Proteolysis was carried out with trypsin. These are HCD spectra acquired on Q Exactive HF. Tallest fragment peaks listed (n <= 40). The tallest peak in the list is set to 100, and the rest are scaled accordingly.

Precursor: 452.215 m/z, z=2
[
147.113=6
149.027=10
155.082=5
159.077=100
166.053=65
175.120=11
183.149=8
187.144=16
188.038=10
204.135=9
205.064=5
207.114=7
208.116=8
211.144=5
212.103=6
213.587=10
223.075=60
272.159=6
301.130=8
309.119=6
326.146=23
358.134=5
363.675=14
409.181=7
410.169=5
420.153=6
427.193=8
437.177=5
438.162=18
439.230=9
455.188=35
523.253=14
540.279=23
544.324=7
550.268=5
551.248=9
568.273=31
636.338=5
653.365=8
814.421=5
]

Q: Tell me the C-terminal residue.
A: The residue is methionine (M).

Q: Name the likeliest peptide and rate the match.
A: LPGGNEIGM[+15.9949]
Match confidence: 99%

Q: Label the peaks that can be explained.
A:
* 166.05 = y1
* 223.08 = y2
* 211.14 = b2
* 439.23 = b5
* 568.27 = b6
* 159.08 = y2-CH4SO
* 205.06 = y2-H2O
* 272.16 = y3-CH4SO
* 550.27 = b6-H2O
* 551.25 = b6-NH3
* 183.15 = a2
* 540.28 = a6
* 212.10 = internal PGG
* 326.15 = internal PGGN
* 358.13 = internal GGNE
* 455.19 = internal PGGNE